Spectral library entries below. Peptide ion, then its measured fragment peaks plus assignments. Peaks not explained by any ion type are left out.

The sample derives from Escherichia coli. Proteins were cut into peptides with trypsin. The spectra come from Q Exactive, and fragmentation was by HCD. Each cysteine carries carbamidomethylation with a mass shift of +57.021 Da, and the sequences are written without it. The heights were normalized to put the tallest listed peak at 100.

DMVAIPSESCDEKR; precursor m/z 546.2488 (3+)
143.118;12 [internal VA-CO] 157.097;13 [internal PS-CO] 157.133;17 [internal AI-CO] 158.092;5 [y_1-NH3] 167.080;8 [internal PS-H2O]
171.112;14 [internal VA] 175.119;37 [y_1] 185.092;12 [internal PS] 185.128;4 [internal AI] 217.082;4 [internal SE]
219.079;92 [a_2] 247.074;61 [b_2] 296.124;7 [internal PSE-H2O] 303.213;19 [y_2] 314.134;6 [internal PSE]
346.143;26 [b_3] 397.676;5 [y_6++] 417.181;10 [b_4] 432.256;12 [y_3] 453.192;5 [y_7-H2O++]
505.712;14 [y_8++] 554.239;100 [y_9++] 610.778;6 [y_10++] 707.315;7 [y_5] 794.346;24 [y_6]
923.385;19 [y_7] 992.415;4 [y_8-H2O] 1010.418;37 [y_8] 1107.474;41 [y_9]
Estimated probability: 99%

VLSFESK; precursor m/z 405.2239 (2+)
60.045;1 [S immonium] 72.081;100 [V immonium] 84.045;3 [E-H2O immonium] 84.081;12 [K-NH3 immonium] 86.097;62 [L/I immonium]
101.107;2 [K immonium] 102.055;2 [E immonium] 120.081;10 [F immonium] 129.102;14 [y_1-H2O] 130.086;5 [y_1-NH3]
147.113;11 [y_1] 185.164;41 [a_2] 201.123;2 [internal LS] 207.112;15 [internal SF-CO] 213.159;8 [b_2]
216.134;5 [y_2-H2O] 217.081;2 [internal ES] 234.145;29 [y_2] 235.108;8 [internal SF] 277.118;2 [internal FE]
300.191;1 [b_3] 345.176;11 [y_3-H2O] 346.139;1 [internal SFE-H2O] 363.187;6 [y_3] 364.149;4 [internal SFE]
451.184;2 [internal SFES] 510.254;3 [y_4] 579.275;1 [y_5-H2O] 597.287;14 [y_5] 692.357;1 [y_6-H2O]
710.371;4 [y_6]
Estimated probability: 99%

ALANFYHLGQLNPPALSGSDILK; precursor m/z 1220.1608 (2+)
185.128;10 [b_2] 223.155;9 [internal HL-CO] 251.148;10 [internal HL] 256.165;12 [b_3] 260.196;28 [y_2]
266.149;19 [internal PPA] 347.119;11 [internal SGSD] 373.280;11 [y_3] 379.234;13 [internal PPAL] 517.278;10 [b_5]
632.364;14 [y_6] 719.393;20 [y_7] 789.403;26 [a_7] 817.396;41 [b_7] 930.485;28 [b_8]
987.511;11 [b_9] 1000.571;16 [y_10] 1097.617;100 [y_11] 1115.564;30 [b_10] 1211.152;10 [p-H2O++]
1211.664;22 [y_12] 1228.641;21 [b_11] 1325.672;14 [b_12-NH3] 1342.688;79 [b_12] 1509.817;23 [y_15]
1510.819;28 [y_15 M+1] 1622.912;21 [y_16] 1759.954;15 [y_17]
Estimated probability: 99%